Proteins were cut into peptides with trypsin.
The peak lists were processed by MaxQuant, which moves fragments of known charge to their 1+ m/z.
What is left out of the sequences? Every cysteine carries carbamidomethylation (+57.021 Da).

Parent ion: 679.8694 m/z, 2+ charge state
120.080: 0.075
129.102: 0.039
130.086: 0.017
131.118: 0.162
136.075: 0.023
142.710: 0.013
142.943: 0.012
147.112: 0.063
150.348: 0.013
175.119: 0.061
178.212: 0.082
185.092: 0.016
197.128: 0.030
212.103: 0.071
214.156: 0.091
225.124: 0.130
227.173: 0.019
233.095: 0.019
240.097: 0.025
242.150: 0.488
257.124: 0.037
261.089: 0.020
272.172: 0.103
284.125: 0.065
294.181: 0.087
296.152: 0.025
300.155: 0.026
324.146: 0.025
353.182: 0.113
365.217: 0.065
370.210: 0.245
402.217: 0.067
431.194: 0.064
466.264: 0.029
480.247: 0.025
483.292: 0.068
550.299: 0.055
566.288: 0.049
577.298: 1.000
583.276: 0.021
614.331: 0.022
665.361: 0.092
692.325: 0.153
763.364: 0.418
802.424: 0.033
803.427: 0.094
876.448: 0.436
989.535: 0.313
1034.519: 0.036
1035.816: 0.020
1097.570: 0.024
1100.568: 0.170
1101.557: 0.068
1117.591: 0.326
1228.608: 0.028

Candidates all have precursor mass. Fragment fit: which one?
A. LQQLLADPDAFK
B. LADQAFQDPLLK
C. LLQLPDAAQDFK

The answer is LQQLLADPDAFK, option A. Ion matches (b and y): 13 for A, 3 for B and 3 for C.

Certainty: secure, 99%
Fragment annotation: 120.080 is imm F, 129.102 is y1-H2O, 130.086 is y1-NH3, 147.112 is y1, 214.156 is a2, 225.124 is b2-NH3, 242.150 is b2, 257.124 is internal QQ, 284.125 is internal ADP, 294.181 is y2, 300.155 is internal LAD, 353.182 is b3-NH3, 365.217 is y3, 370.210 is b3, 431.194 is internal PDAF, 466.264 is b4-NH3, 480.247 is y4, 483.292 is b4, 550.299 is y10-H2O++, 577.298 is y5, 614.331 is y11-H2O++, 692.325 is y6, 763.364 is y7, 876.448 is y8, 989.535 is y9, 1100.568 is y10-NH3, 1117.591 is y10, 1228.608 is y11-NH3